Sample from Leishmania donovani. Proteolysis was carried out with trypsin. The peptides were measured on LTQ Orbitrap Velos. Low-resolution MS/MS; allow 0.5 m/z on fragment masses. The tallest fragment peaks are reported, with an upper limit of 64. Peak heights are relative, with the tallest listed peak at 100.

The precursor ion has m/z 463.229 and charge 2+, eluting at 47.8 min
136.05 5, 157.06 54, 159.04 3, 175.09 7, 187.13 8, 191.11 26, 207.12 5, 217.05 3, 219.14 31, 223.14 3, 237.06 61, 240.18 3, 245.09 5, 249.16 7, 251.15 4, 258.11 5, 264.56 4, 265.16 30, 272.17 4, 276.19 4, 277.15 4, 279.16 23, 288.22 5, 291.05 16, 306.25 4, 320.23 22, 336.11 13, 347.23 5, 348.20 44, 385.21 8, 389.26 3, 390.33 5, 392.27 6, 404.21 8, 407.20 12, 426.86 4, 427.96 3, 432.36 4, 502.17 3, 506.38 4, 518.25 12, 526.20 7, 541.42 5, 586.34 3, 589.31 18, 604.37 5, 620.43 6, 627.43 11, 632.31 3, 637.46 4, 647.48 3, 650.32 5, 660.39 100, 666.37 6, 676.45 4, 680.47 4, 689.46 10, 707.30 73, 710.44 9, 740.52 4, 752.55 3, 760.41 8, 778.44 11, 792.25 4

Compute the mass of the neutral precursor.
Result 924.443 Da; calc: (m/z − 1.00728) × 2.

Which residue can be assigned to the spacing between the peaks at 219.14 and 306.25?
The residue matching the gap of 87.11 is serine (S), residue mass 87.03.

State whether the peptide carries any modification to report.
Modifications to report: none.

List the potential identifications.
FASNVMEK
Est. probability: 99%

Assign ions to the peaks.
276.19 = y2, 407.20 = y3, 506.38 = y4, 620.43 = y5, 707.30 = y6, 778.44 = y7, 219.14 = b2, 306.25 = b3, 650.32 = b6, 258.11 = y2-H2O, 389.26 = y3-H2O, 689.46 = y6-H2O, 760.41 = y7-H2O, 288.22 = b3-H2O, 502.17 = b5-NH3, 632.31 = b6-H2O, 191.11 = a2

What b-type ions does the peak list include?
b2, b3 and b6.

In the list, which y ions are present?
y2, y3, y4, y5, y6 and y7.